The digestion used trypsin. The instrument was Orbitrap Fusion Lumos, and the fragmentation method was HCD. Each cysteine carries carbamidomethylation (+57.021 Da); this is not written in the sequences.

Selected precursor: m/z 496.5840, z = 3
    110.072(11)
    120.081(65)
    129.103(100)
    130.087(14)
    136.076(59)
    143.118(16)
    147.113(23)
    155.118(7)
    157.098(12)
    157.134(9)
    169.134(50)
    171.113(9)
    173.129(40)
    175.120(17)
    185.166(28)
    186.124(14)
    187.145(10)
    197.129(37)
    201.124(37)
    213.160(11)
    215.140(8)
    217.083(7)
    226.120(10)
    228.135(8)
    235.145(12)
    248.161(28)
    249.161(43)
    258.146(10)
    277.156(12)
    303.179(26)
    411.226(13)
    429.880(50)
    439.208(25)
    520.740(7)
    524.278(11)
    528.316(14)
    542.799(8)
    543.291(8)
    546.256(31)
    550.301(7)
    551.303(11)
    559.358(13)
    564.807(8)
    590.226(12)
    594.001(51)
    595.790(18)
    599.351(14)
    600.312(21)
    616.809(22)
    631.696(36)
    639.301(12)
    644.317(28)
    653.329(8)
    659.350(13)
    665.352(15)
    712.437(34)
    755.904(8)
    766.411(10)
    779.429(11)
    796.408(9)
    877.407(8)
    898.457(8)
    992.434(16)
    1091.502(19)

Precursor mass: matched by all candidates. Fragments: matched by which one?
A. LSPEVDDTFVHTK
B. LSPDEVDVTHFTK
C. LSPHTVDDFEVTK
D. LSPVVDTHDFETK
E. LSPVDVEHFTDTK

Option: D; peptide: LSPVVDTHDFETK.

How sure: confident, 99%
Ion assignments:
- 147.113: y1
- 248.161: y2
- 524.278: y4
- 639.301: y5
- 877.407: y7
- 439.208: y7²⁺
- 992.434: y8
- 1091.502: y9
- 546.256: y9²⁺
- 595.790: y10²⁺
- 644.317: y11²⁺
- 429.880: y11³⁺
- 201.124: b2
- 129.103: y1-H2O
- 130.087: y1-NH3
- 173.129: a2
- 411.226: internal PVVD
- 110.072: Imm-H
- 120.081: Imm-F